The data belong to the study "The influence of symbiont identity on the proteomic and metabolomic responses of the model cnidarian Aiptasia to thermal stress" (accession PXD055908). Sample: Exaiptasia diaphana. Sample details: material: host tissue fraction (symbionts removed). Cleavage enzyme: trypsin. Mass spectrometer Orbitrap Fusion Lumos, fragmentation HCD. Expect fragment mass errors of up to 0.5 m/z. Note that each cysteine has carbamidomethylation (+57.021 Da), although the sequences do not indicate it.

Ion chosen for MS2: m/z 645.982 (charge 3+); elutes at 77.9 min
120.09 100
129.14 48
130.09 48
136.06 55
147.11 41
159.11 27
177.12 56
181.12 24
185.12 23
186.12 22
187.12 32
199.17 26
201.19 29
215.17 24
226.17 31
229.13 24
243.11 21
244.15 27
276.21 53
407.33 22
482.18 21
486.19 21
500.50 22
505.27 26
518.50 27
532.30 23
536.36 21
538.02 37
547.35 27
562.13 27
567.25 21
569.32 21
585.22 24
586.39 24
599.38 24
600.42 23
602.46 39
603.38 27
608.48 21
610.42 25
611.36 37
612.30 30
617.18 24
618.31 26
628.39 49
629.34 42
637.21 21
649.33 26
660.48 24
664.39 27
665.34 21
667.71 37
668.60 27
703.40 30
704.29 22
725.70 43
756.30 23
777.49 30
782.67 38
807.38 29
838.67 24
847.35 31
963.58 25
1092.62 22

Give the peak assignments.
147.11: y1 | 407.33: y3 | 536.36: y4 | 664.39: y5 | 777.49: y6 | 963.58: y7 | 482.18: y7 2+ | 1092.62: y8 | 611.36: y9 2+ | 667.71: y10 2+ | 725.70: y11 2+ | 782.67: y12 2+ | 847.35: y13 2+ | 244.15: b2 | 637.21: b10 2+ | 129.14: y1-H2O | 243.11: y2-NH3 | 226.17: b2-H2O | 585.22: b5-NH3 | 756.30: b12-H2O 2+ | 120.09: imm(F) | 159.11: imm(W)

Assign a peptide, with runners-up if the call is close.
ENENDLEEWLKEFIK - 0.99

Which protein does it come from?
glutamyl aminopeptidase (A0A913XSS9), residues 972 to 986.

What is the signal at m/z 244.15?
Peak m/z 244.15 -> b2: the first 2 residues (EN), charge 1+.

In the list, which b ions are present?
b2 and b10.